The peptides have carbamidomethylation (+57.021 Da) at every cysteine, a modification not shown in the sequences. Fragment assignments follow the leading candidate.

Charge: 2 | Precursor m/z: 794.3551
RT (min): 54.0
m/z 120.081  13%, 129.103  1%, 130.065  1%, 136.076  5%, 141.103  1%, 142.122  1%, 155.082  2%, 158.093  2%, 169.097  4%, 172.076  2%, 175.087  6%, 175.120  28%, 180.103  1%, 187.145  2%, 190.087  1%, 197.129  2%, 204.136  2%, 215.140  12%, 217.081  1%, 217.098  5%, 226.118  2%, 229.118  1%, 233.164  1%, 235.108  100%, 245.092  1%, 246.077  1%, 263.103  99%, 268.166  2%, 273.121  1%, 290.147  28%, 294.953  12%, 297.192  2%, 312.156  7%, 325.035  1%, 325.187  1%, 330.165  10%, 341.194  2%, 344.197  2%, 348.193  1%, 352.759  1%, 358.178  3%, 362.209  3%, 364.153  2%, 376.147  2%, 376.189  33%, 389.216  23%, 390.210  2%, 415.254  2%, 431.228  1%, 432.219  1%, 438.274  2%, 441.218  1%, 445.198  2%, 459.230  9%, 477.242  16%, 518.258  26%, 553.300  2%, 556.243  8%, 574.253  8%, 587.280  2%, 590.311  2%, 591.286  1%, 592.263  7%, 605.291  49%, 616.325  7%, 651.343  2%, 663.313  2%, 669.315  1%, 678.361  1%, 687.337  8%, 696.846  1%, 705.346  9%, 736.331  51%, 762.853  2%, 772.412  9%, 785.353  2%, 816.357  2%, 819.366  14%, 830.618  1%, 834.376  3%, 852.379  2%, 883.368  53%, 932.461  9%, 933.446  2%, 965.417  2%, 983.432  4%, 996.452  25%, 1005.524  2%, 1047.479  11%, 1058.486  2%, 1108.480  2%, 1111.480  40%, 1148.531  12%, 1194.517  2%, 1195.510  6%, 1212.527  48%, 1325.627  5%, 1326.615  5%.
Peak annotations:
a2	235.108
b2	263.103
y7	883.368
y6	736.331
y5	605.291
y10	1212.527
y9	1111.480
b3	376.189
y1	175.120
y2	290.147
y4	518.258
y8	996.452
y3	389.216
y7-CH4SO	819.366
immonium F	120.081
int. LT	215.140
y10-CH4SO	1148.531
y9-CH4SO	1047.479
int. LTD	330.165
b4-H2O	459.230
b6	705.346
b5-H2O	574.253
y9^2	556.243
b6-H2O	687.337
int. LTD-H2O	312.156
b5	592.263
y10-NH3	1195.510
b8	983.432
int. FLT	362.209
b7-H2O	834.376
b3-H2O	358.178
b7	852.379
y11^2	663.313
b8-H2O	965.417
precursor-H2O^2	785.353
int. LT-CO	187.145
y10-H2O	1194.517
y5-H2O	587.280
int. FLT-H2O	344.197
int. LT-H2O	197.129
y1-NH3	158.093
b2-H2O	245.092
a3	348.193
y2-NH3	273.121
int. TD	217.081
int. DL	229.118
Peptide: DFLTDLM[Oxidation]MSEVDR
Confidence: 99%
Also possible: none in contention
Modifications: oxidation on M7; Elemental formula: C66H106N16O25S2; Calculated mass: 1586.6956 Da; Mass error: +0.0 ppm; Intensity explained: 84%; Bond coverage: 11 of 12; From protein: Disabled homolog 2-interacting protein (DAB2IP, Q5VWQ8)

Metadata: Species of origin: Homo sapiens. Digestion protease: trypsin. The fragmentation method was HCD.